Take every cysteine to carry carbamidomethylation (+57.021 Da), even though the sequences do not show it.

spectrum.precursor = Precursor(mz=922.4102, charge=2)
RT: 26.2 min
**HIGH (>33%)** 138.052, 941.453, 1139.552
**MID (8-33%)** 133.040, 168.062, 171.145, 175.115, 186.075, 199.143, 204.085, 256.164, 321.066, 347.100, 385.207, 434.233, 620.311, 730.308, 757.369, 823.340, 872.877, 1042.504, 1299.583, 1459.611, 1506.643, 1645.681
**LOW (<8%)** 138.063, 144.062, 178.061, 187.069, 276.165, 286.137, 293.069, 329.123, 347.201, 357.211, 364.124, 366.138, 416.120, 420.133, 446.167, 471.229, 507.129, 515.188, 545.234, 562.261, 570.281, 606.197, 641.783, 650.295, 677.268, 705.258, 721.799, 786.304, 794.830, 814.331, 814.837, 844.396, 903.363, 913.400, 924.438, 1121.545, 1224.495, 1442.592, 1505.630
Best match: VVGECCPTPSHWSATR
Match confidence: 0.99
Other possibilities: none close
Mods: only the fixed ones
Molecular formula: C77H118N24O25S2
Precursor error: -4.5 ppm
Matched intensity: 75%
Cleavages seen: 15 of 15
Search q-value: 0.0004
Neutral mass: 1842.806 Da
Ion assignments: {"1139.552": "y10", "941.453": "y8", "823.340": "y14++", "1299.583": "y11", "171.145": "a2", "434.233": "y4", "620.311": "y5", "199.143": "b2", "347.100": "int GEC", "1459.611": "y12", "1645.681": "y14", "730.308": "y12++", "256.164": "b3", "757.369": "y6", "175.115": "y1", "872.877": "y15++", "1042.504": "y9", "321.066": "int CC", "385.207": "b4", "650.295": "y11++", "446.167": "int VGEC", "347.201": "y3", "705.258": "b6", "507.129": "int GECC", "276.165": "y2", "357.211": "a4", "1121.545": "y10-H2O", "570.281": "y10++", "187.069": "int GE", "286.137": "int VGE", "1224.495": "b11", "814.837": "y14-H2O++ M+1", "913.400": "prec-H2O++", "844.396": "y7", "545.234": "b5", "794.830": "y13++", "677.268": "a6", "471.229": "y8++", "814.331": "y14-H2O++", "903.363": "b8", "641.783": "y11-NH3++", "1442.592": "y12-NH3", "721.799": "y12-NH3++"}

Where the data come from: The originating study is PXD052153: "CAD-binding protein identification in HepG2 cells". Sample origin: Homo sapiens. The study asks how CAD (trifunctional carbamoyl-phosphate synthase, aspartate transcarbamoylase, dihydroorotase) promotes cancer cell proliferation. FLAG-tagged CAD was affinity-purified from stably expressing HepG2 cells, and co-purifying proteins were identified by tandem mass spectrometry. The sample: strain: HepG2; material: cell lysate; genotype: stable expression of FLAG-tagged CAD; treatment: pull-down with bait FLAG-CAD; extract: anti-FLAG M2 affinity purification, on-bead tryptic digest. Proteins were digested with trypsin. Mass spectrometer: Q Exactive. Fragmentation method: HCD.